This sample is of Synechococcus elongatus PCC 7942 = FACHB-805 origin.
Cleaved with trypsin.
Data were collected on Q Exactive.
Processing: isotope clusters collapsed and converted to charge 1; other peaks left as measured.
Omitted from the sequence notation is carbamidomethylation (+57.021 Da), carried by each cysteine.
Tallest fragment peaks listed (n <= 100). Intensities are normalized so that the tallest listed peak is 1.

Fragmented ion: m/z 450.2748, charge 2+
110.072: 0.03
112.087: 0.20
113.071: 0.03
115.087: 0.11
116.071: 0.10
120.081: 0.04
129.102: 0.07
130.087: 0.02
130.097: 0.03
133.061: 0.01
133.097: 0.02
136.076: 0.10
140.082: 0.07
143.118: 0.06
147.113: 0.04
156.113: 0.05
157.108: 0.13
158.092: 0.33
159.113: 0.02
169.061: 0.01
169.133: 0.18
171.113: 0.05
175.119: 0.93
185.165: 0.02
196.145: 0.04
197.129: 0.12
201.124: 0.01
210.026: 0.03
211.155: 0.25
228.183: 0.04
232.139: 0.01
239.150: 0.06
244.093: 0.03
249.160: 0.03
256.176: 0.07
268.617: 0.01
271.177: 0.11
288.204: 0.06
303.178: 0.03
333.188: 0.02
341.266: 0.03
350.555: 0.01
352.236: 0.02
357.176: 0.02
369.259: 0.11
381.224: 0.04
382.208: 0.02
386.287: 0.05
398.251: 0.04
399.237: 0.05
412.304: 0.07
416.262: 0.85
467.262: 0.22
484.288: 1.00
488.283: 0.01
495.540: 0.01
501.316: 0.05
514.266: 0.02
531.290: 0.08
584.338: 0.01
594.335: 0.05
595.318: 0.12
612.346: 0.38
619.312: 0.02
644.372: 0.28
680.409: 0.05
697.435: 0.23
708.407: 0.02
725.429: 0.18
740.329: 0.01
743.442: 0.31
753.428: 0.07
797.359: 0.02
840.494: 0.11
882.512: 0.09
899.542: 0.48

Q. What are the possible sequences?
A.
#1 RVLDQLR - 0.99

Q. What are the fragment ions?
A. Imm-R-NH3 = 112.087, y(1)-H2O = 157.108, y(1)-NH3 = 158.092, y(1) = 175.119, a(2) = 228.183, b(2)-NH3 = 239.150, internal DQ = 244.093, b(2) = 256.176, y(2)-NH3 = 271.177, y(2) = 288.204, a(3) = 341.266, b(3)-NH3 = 352.236, internal LDQ = 357.176, b(3) = 369.259, y(3)-H2O = 398.251, y(3)-NH3 = 399.237, y(3) = 416.262, b(4)-NH3 = 467.262, b(4) = 484.288, y(4)-NH3 = 514.266, y(4) = 531.290, b(5)-H2O = 594.335, b(5)-NH3 = 595.318, b(5) = 612.346, y(5) = 644.372, a(6) = 697.435, b(6)-NH3 = 708.407, b(6) = 725.429, y(6) = 743.442, precursor = 899.542

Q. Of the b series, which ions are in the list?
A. b2, b3, b4, b5 and b6.

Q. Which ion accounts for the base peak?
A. The peak at m/z 484.288 is the ion b(4), which here means the first 4 residues (RVLD), charge 1+.

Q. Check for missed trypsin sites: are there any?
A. 1 found, after R1.

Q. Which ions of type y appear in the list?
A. y1, y2, y3, y4, y5 and y6.